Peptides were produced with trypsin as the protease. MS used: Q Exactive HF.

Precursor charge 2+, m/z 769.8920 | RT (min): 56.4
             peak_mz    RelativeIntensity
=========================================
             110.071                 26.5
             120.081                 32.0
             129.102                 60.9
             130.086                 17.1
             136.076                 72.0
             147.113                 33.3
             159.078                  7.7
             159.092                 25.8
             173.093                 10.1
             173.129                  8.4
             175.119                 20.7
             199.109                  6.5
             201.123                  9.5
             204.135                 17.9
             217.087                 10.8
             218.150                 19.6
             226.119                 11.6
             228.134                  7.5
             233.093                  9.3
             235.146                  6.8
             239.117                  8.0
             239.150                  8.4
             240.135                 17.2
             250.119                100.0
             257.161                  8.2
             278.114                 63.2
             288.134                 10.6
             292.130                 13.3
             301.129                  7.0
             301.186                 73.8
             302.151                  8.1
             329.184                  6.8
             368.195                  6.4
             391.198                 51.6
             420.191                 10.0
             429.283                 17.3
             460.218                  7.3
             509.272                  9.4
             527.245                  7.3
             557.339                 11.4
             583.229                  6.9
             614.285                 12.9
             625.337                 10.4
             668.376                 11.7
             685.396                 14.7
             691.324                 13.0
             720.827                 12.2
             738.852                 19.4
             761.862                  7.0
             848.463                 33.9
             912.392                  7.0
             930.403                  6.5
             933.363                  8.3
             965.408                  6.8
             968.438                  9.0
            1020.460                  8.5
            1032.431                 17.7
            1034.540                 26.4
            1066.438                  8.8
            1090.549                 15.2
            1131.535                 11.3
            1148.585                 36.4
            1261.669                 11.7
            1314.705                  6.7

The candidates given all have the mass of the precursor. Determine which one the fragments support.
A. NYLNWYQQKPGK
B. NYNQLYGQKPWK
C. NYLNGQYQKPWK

A, that is, NYLNWYQQKPGK. b and y ions matched to peaks: 13 for A, 3 for B and 6 for C.

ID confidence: 99%
Annotated peaks:
y1-H2O+	129.102
y1-NH3+	130.086
immonium Y	136.076
y1+	147.113
immonium W	159.092
y2+	204.135
LN internal	228.134
a2+	250.119
QK internal	257.161
b2+	278.114
YQ internal	292.130
NW internal	301.129
y3+	301.186
b3+	391.198
YQQ internal	420.191
y4+	429.283
y5+	557.339
y6-NH3+	668.376
y6+	685.396
b5+	691.324
y7+	848.463
b7-NH3+	965.408
y8+	1034.540
y9+	1148.585
y10+	1261.669